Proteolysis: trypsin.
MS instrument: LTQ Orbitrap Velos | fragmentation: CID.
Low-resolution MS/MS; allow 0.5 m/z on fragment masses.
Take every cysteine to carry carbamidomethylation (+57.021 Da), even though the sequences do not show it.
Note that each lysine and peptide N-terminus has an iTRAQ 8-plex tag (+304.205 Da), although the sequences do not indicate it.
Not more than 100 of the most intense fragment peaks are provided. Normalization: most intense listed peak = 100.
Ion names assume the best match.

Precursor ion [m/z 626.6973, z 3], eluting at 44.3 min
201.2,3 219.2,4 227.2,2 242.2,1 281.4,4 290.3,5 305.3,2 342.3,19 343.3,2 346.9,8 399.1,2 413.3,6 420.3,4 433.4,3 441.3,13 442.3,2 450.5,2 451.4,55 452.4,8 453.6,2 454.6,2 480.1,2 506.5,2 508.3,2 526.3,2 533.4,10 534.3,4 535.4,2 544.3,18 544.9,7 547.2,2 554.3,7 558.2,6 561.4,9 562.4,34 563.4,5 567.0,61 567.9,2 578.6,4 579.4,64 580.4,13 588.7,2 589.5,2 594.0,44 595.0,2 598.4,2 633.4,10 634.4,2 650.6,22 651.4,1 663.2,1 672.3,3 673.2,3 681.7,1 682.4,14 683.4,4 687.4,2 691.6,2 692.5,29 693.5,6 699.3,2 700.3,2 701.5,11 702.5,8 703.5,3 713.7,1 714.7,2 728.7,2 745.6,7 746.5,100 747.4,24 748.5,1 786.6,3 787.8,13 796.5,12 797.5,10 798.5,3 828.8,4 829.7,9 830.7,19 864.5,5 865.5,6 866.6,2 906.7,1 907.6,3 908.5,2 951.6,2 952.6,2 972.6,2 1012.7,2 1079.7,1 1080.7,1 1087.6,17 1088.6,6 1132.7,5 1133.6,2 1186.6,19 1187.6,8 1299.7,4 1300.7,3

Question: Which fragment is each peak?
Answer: 451.4 y1 +K, 579.4 y2 +Q, 290.3 y2²⁺, 692.5 y3 +I, 346.9 y3²⁺, 906.7 y5 +DV, 1132.7 y7 +PE, 567.0 y7²⁺, 562.4 b2 +QE, 633.4 b3 +A, 746.5 b4 +I, 972.6 b6 +PE, 1087.6 b7 +D, 544.3 b7²⁺, 1186.6 b8 +V, 594.0 b8²⁺, 1299.7 b9 +I, 650.6 b9²⁺, 561.4 y2-H2O, 413.3 b5-H2O²⁺, 452.4 y1 isotope, 563.4 b2 isotope, 580.4 y2 isotope, 634.4 b3 isotope, 693.5 y3 isotope, 747.4 b4 isotope, 1088.6 b7 isotope, 1133.6 y7 isotope, 1187.6 b8 isotope, 1300.7 b9 isotope

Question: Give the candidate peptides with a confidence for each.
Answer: QEAIPEDVIQK
Conf.: 99%

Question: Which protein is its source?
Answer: Insulin-degrading enzyme (Ide, P35559, Rattus norvegicus), residues 502 to 512.

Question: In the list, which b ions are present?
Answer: b2, b3, b4, b6, b7, b8 and b9.

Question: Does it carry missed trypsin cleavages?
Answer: None present.

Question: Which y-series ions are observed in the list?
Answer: y1, y2, y3, y5 and y7.